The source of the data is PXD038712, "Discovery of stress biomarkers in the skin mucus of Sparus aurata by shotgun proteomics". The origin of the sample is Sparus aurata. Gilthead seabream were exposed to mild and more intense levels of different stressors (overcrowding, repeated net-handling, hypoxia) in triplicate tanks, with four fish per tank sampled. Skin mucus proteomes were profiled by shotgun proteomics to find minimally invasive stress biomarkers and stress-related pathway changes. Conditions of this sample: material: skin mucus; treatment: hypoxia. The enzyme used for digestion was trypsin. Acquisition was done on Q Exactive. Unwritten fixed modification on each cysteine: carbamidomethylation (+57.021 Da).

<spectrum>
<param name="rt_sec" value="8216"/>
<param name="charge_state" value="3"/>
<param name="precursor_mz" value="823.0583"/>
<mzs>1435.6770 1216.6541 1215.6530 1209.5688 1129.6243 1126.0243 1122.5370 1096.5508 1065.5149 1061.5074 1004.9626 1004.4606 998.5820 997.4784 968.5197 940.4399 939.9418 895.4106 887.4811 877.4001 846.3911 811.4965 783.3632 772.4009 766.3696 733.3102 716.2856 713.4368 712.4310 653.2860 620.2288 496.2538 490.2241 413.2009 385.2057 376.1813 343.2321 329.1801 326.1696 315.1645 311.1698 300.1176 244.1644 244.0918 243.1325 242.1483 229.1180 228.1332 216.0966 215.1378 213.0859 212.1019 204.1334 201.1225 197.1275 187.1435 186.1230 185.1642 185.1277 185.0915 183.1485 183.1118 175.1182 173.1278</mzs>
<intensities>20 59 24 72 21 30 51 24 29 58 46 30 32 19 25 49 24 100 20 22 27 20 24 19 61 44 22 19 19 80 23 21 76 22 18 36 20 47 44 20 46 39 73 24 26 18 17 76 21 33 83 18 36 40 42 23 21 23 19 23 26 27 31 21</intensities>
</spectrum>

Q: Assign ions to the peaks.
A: [(204.13, "y2 +GK"), (376.18, "y4 +GD"), (490.22, "y5 +N"), (653.29, "y6 +Y"), (766.37, "y7 +L"), (895.41, "y8 +E"), (1065.51, "y10 +GI"), (1122.54, "y11 +G"), (1209.57, "y12 +S"), (229.12, "b2 +ID"), (733.31, "b6"), (846.39, "b7 +I"), (186.12, "y2-H2O"), (877.40, "y8-H2O"), (716.29, "b6-NH3"), (201.12, "a2"), (329.18, "a3"), (300.12, "internal SPD"), (315.16, "internal ISGG"), (326.17, "internal PDI"), (413.20, "internal ISPD")]

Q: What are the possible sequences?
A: IDQDNFISPDISGGIELYNGDGK (prob. 99%)
Likely interfering peptide: LNTVSMWVQLQVPK/2 at m/z 821.95, with b2 228.13, y2 244.16, y3 343.23, y6 712.43, y7 811.50, y10 1215.65